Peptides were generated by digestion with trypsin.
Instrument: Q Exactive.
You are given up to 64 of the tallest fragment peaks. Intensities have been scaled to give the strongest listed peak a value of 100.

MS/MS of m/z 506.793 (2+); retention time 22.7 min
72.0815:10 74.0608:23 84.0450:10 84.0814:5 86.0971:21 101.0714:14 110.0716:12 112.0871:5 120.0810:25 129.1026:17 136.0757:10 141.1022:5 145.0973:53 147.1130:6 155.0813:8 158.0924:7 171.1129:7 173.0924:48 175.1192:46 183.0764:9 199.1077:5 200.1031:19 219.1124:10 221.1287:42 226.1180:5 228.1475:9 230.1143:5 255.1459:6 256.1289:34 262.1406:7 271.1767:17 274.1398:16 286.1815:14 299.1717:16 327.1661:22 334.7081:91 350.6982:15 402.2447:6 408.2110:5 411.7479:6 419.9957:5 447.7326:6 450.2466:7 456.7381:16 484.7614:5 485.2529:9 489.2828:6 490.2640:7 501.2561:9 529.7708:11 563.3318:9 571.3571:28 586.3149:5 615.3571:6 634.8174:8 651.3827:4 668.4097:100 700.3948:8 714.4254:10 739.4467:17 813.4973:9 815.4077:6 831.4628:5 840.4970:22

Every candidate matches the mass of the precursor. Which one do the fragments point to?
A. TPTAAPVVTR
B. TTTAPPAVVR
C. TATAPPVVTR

Final answer: C, TATAPPVVTR.

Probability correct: 0.99
Labelled peaks:
Imm-V	72.0815
a1+	74.0608
Imm-R-NH3	112.0871
a2+	145.0973
b2-H2O+	155.0813
y1-NH3+	158.0924
b2+	173.0924
y1+	175.1192
b3-H2O+	256.1289
b3+	274.1398
y5++	286.1815
b4-H2O+	327.1661
y6++	334.7081
y8-H2O++	411.7479
y5+	571.3571
y6-NH3+	651.3827
y6+	668.4097
y7+	739.4467
y8+	840.4970